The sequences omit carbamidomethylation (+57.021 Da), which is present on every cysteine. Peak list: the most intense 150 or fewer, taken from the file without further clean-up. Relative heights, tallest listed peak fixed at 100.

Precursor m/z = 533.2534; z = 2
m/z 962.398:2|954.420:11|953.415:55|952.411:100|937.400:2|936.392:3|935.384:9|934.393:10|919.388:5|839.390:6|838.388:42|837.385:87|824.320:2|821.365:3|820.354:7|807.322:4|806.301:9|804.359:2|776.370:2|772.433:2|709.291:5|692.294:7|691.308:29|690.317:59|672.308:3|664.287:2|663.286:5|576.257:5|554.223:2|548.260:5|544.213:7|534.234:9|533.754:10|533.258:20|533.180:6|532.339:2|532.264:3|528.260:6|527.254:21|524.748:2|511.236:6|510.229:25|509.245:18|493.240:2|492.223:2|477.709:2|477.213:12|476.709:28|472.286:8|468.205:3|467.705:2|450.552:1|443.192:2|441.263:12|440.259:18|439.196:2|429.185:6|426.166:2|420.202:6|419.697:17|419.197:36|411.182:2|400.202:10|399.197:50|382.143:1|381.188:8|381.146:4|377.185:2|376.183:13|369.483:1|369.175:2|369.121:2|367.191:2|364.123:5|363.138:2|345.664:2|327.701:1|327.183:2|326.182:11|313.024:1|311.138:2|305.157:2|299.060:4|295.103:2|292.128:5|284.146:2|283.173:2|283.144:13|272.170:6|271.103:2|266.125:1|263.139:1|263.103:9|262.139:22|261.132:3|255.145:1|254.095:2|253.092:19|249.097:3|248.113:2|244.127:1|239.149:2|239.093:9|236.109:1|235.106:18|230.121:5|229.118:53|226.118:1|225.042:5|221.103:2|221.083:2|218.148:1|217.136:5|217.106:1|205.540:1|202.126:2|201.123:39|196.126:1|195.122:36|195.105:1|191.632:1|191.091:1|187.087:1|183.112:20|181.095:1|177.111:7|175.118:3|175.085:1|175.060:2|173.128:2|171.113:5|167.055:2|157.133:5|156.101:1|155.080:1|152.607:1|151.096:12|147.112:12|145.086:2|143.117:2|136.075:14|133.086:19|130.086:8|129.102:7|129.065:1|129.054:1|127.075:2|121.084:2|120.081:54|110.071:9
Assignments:
ion	m/z
y1 +K	147.112
y2 +D	262.139
y3 +H	399.197
y4 +Q	527.254
y5 +Y	690.317
y5++	345.664
y6 +F	837.385
y6++	419.197
y7 +D	952.411
y7++	476.709
b2 +ID	229.118
b3 +F	376.183
b6 +YQH	804.359
b7 +D	919.388
y1-H2O	129.102
y1-NH3	130.086
y2-H2O	244.127
y3-H2O	381.188
y4-H2O	509.245
y4-NH3	510.229
y5-H2O	672.308
y6-NH3	820.354
y7-H2O	934.393
y7-NH3	935.384
y7-H2O++	467.705
a2	201.123
a6	776.370
internal DF-CO	235.106
internal HD	253.092
internal DF	263.103
internal QH	266.125
internal FY-CO	283.144
internal YQ	292.128
internal FY	311.138
internal DFY	426.166
internal YQH	429.185
internal FYQ	439.196
internal YQHD	544.213
internal DFYQ	554.223
internal FYQH	576.257
imm H	110.071
imm F	120.081
imm Y	136.075
imm F M+1	121.084
a2 M+1	202.126
b2 M+1	230.121
internal DF-CO M+1	236.109
internal HD M+1	254.095
y2 M+1	263.139
internal FY-CO M+1	284.146
b3 M+1	377.185
y3 M+1	400.202
y6++ M+1	419.697
y6++ M+2	420.202
y7-H2O++ M+1	468.205
y7++ M+1	477.213
y4-NH3 M+1	511.236
y4 M+1	528.260
y6 M+1	838.388
y6 M+2	839.390
y7-NH3 M+1	936.392
y7-NH3 M+2	937.400
y7 M+1	953.415
y7 M+2	954.420
Possible peptides:
- IDFYQHDK	low
- LDFYQHDK	low
The sequence fits with Ile and with Leu.
Neutral mass: 1064.492 Da

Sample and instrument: Taxon: Homo sapiens. The data were collected using HCD fragmentation.